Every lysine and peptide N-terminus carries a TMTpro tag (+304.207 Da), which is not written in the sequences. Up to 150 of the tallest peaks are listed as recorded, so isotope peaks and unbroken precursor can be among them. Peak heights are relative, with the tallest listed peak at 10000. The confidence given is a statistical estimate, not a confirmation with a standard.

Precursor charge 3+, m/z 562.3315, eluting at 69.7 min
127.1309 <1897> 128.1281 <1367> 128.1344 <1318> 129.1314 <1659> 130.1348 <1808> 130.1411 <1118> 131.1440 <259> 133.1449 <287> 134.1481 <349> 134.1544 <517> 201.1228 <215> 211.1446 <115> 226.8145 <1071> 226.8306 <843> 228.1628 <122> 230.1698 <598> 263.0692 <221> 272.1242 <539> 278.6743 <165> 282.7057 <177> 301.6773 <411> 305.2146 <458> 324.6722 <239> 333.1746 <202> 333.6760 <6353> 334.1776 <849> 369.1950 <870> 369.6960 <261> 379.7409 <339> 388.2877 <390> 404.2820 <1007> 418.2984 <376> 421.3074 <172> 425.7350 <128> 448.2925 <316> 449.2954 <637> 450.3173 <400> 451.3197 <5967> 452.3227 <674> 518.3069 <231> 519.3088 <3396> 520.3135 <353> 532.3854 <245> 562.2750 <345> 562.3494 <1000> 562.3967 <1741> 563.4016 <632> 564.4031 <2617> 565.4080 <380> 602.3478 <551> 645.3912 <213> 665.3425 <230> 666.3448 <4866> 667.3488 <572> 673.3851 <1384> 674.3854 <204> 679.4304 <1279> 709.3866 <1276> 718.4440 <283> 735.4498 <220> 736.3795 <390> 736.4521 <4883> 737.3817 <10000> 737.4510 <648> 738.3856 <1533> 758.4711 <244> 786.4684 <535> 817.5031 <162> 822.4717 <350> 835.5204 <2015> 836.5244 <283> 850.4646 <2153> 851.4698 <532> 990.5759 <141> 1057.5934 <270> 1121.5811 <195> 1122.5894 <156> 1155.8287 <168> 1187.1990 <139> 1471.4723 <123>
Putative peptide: VDM(ox)ALVGDIK (99%)
Chemical formula: C62[13C]14H131N13[15N]4O22S | Calculated mass: 1683.9726 Da | Precursor error: +0.0 ppm | Matched intensity: 74% | Backbone bonds with an ion: 9 of 9 | Measured neutral mass: 1683.973 Da
Fragment matches:
reporter ion: 127.1309
reporter ion: 128.1281
reporter ion: 128.1344
reporter ion: 129.1314
reporter ion: 130.1348
reporter ion: 130.1411
reporter ion: 131.1440
reporter ion: 133.1449
reporter ion: 134.1481
reporter ion: 134.1544
int(DM(ox)): 263.0692
int(VGD): 272.1242
y2^2: 282.7057
whole tag: 305.2146
b1: 404.2820
y1: 451.3197
y1 iso1: 452.3227
b2: 519.3088
b2 iso1: 520.3135
y2: 564.4031
y2 iso1: 565.4080
b3-CH4SO: 602.3478
b3: 666.3448
b3 iso1: 667.3488
b4-CH4SO: 673.3851
b4-CH4SO iso1: 674.3854
y3: 679.4304
a4: 709.3866
y4-H2O: 718.4440
y4: 736.4521
b4: 737.3817
y4 iso1: 737.4510
b4 iso1: 738.3856
b5-CH4SO: 786.4684
y5-H2O: 817.5031
a5: 822.4717
y5: 835.5204
y5 iso1: 836.5244
b5: 850.4646
b5 iso1: 851.4698
b8: 1121.5811
b8 iso1: 1122.5894

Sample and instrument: Protease for the digest: trypsin. The data come from Orbitrap Fusion Lumos.